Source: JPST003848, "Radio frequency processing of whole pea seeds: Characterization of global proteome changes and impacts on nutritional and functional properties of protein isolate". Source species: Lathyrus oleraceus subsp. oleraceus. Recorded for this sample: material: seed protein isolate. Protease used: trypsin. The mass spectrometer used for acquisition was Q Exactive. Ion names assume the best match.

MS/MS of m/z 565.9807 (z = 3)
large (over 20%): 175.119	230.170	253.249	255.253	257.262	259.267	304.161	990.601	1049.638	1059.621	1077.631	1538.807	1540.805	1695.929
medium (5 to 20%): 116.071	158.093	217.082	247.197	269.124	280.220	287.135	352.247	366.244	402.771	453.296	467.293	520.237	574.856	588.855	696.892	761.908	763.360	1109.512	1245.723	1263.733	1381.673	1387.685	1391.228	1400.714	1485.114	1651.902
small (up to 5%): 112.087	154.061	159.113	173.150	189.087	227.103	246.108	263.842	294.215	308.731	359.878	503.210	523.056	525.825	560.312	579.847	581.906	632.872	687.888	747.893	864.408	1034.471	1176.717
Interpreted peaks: 112.09 is immonium R-NH3, 158.09 is y1-NH3, 175.12 is y1, 230.17 is whole tag, 246.11 is int GST, 287.14 is y2-NH3, 294.22 is b1²⁺, 304.16 is y2, 366.24 is b3²⁺, 467.29 is b5²⁺, 503.21 is y4-NH3, 520.24 is y4, 560.31 is prec-NH3³⁺, 579.85 is b8-H2O²⁺, 588.86 is b8²⁺, 687.89 is b10-H2O²⁺, 696.89 is b10²⁺, 763.36 is y7, 864.41 is y8, 990.60 is b6, 1034.47 is y10-H2O, 1049.64 is a7, 1059.62 is b7-H2O, 1077.63 is b7, 1109.51 is y11, 1245.72 is b9-H2O, 1263.73 is b9, 1695.93 is prec
Hits:
#1 [TMT6plex]-K[TMT6plex]GSTTGSVSEER | 99%
Modified residues: a TMT 6/10/11-plex tag on the N-terminus and a TMT 6/10/11-plex tag on K1; Molecular formula: C64[13C]8H124N18[15N]2O26; Precursor mass error: -0.1 ppm; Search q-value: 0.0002; Protein: peptidylprolyl isomerase (KIW84_021319, A0A9D4YC02); Residues: 124-135; Species: Pisum sativum; Observed mass: 1694.920 Da; Order not fixed by the main ion series: G2-S3